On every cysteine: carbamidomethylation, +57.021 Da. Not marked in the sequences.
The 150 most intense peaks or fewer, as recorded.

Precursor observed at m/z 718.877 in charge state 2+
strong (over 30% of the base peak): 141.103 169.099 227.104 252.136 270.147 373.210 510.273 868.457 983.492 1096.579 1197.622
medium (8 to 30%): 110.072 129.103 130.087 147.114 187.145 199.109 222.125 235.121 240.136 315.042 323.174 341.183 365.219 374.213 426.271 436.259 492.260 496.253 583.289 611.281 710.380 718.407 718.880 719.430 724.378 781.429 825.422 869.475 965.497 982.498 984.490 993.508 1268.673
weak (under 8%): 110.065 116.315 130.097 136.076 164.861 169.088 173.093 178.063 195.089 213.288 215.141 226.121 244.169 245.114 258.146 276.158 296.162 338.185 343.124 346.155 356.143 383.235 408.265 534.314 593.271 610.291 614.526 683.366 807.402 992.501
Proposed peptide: APATIN(+0.98)SASLHPEK
Assignment confidence: very high, 99%
Mods: deamidation on N6
Elemental formula: C62H101N17O22
Monoisotopic mass: 1435.7307 Da
Explained intensity: 74%
Backbone bonds with an ion: 12 of 13
Protein's organism: Homo sapiens
Observed mass: 1435.739 Da
Residues whose order the peaks leave open: S9-L10
Marked peaks:
| m/z | ion |
|---|---|
| 373.21 | y3 |
| 169.10 | b2 |
| 983.49 | y9 |
| 141.10 | a2 |
| 252.14 | PAT-H2O internal |
| 868.46 | y8 |
| 227.10 | PE internal |
| 510.27 | y4 |
| 270.15 | PAT internal |
| 1096.58 | y10 |
| 1197.62 | y11 |
| 492.26 | y4-H2O |
| 323.17 | b4-H2O |
| 147.11 | y1 |
| 341.18 | b4 |
| 199.11 | PE-CO internal |
| 110.07 | immonium H |
| 1268.67 | y12 |
| 781.43 | y7 |
| 187.15 | TI-CO internal |
| 129.10 | y1-H2O |
| 235.12 | HP internal |
| 718.88 | p^2+ |
| 984.49 | y9 isotope |
| 240.14 | b3 |
| 710.38 | y6 |
| 436.26 | b5-H2O |
| 374.21 | y3 isotope |
| 130.09 | y1-NH3 |
| 222.13 | b3-H2O |
| 338.19 | SLH internal |
| 683.37 | y13^2+ |
| 276.16 | y2 |
| 383.24 | PATI internal |
| 258.15 | y2-H2O |
| 215.14 | TI internal |
| 173.09 | AT internal |

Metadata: The sample analysed here came from Homo sapiens. Fragmentation mode: HCD.